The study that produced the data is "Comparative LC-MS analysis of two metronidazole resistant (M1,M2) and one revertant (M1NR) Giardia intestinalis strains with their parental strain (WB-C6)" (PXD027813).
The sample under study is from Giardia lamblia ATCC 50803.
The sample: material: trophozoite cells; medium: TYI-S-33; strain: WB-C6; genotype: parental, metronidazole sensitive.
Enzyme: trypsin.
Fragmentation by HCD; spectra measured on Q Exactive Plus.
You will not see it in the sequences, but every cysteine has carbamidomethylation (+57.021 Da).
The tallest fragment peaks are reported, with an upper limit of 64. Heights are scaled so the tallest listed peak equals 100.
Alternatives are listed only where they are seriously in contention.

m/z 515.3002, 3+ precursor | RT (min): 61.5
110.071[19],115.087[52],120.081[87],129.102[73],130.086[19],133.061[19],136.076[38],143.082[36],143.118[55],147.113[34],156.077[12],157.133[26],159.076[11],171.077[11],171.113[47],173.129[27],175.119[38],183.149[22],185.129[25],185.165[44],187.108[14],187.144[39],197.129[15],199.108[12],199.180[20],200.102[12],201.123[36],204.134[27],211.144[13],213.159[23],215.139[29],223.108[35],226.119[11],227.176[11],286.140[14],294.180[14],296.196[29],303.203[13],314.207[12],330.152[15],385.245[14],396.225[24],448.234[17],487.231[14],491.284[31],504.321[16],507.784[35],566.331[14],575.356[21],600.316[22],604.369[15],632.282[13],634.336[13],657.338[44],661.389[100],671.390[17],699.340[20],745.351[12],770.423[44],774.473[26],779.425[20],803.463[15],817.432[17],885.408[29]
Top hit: AVKPTCLLGLSTVGK
Est. probability: 99%
Other contenders: none in contention
Modifications: only the fixed ones
Formula: C68H122N18O20S
Calculated mass: 1542.8803 Da
Precursor mass error: -1.0 ppm
Backbone bonds with an ion: 9 of 14
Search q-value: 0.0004
Protein: Malate dehydrogenase (GL50803_0014285, A8BE38)
Residues: 373-387
Species: Giardia intestinalis
Order not fixed by the main ion series: A1-V2, K3-C6, S11-T12
What each peak is: [(661.389, "y7"), (129.102, "y1-H2O"), (143.118, "a2"), (171.113, "b2"), (770.423, "b7"), (657.338, "b6"), (147.113, "y1"), (491.284, "y5"), (204.134, "y2"), (774.473, "y8"), (130.086, "y1-NH3"), (604.369, "y6"), (487.231, "int(KPTC)"), (187.108, "y2-NH3"), (303.203, "y3")]